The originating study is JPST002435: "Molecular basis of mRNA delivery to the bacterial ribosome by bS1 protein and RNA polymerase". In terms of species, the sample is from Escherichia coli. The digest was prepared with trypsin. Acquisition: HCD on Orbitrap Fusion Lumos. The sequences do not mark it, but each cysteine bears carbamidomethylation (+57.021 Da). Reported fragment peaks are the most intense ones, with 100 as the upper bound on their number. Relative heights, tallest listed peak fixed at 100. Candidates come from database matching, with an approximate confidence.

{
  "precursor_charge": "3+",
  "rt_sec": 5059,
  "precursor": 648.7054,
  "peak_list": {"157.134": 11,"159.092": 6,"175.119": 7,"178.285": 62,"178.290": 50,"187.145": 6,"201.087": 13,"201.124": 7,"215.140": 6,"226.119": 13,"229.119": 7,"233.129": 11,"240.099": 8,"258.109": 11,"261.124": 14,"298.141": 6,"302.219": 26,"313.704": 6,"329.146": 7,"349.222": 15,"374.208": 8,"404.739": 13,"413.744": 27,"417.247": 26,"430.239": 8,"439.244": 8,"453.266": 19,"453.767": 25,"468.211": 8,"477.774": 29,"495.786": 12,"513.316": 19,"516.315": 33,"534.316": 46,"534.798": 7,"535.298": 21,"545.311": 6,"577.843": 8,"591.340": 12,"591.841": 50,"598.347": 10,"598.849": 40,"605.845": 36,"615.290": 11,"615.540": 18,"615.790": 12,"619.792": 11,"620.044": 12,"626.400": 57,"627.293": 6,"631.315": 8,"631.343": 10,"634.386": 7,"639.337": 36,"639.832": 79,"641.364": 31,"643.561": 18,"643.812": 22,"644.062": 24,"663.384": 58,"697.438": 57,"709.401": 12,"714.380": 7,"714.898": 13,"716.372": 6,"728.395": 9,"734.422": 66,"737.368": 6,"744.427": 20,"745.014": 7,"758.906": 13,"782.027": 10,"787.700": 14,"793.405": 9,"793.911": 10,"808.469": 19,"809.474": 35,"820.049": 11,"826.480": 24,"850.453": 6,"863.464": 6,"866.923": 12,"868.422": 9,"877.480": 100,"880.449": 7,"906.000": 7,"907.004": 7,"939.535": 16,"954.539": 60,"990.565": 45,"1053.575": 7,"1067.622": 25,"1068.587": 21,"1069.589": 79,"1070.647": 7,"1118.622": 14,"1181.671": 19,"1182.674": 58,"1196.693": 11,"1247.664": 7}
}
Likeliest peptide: RAATILAEQLE[+14.0157]AFVD[+14.0157]LR, 0.55; RAATILAEQLE[+14.0157]AFVDLR[+14.0157], 0.35
The peaks do not settle the modification site.
Source protein: DNA-directed RNA polymerase subunit alpha (rpoA, P0A7Z6); Location: 219-235; Neutral mass: 1943.094 Da
Peak assignments under the best match: y1 (175.119), y3 (417.247), y4 (516.315), y5 (663.384), y6 (734.422), y7 (877.480), y7²⁺ (439.244), y8 (990.565), y8²⁺ (495.786), y9 (1118.622), y10 (1247.664), b5 (513.316), b6 (626.400), b6²⁺ (313.704), b7 (697.438), b7²⁺ (349.222), b8 (826.480), b8²⁺ (413.744), b9 (954.539), b9²⁺ (477.774), b10 (1067.622), b10²⁺ (534.316), b11²⁺ (605.845), b12²⁺ (641.364), b13²⁺ (714.898), y7-H2O²⁺ (430.239), b8-H2O (808.469), b8-H2O²⁺ (404.739), internal TI-CO (187.145), internal AE (201.087), internal VD[+14.0157]-CO (201.124), internal TI (215.140), internal VD[+14.0157] (229.119), internal EQ-H2O (240.099), internal EQ (258.109), internal AEQ (329.146)